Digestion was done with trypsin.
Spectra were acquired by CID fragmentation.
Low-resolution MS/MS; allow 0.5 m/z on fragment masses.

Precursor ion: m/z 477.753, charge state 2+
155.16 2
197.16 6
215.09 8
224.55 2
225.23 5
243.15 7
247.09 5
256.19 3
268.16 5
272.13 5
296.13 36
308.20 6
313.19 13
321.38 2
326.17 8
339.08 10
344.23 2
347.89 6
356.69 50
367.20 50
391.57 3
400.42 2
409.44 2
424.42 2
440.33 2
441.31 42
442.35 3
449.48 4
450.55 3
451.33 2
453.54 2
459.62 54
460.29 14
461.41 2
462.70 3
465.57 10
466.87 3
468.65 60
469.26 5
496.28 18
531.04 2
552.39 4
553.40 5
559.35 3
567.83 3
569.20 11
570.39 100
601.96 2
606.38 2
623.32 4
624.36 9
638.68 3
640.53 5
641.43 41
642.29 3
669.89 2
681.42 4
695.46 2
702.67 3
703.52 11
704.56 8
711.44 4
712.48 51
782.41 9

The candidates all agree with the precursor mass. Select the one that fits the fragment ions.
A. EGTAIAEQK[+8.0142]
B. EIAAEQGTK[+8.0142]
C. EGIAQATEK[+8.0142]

B, sequence EIAAEQGTK[+8.0142].

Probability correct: 99%
Ion assignments: 570.39 y5, 468.65 parent-H2O^2, 712.48 y7, 356.69 y7^2, 367.20 b4-H2O, 441.31 y4, 641.43 y6, 496.28 b5-H2O, 313.19 y3, 782.41 b8-H2O, 624.36 b6-H2O or y6-NH3, 215.09 a2, 243.15 b2, 553.40 y5-NH3, 225.23 b2-H2O, 681.42 b7-H2O, 552.39 y5-H2O, 623.32 y6-H2O, 256.19 y2, 442.35 y4 13C, 155.16 y1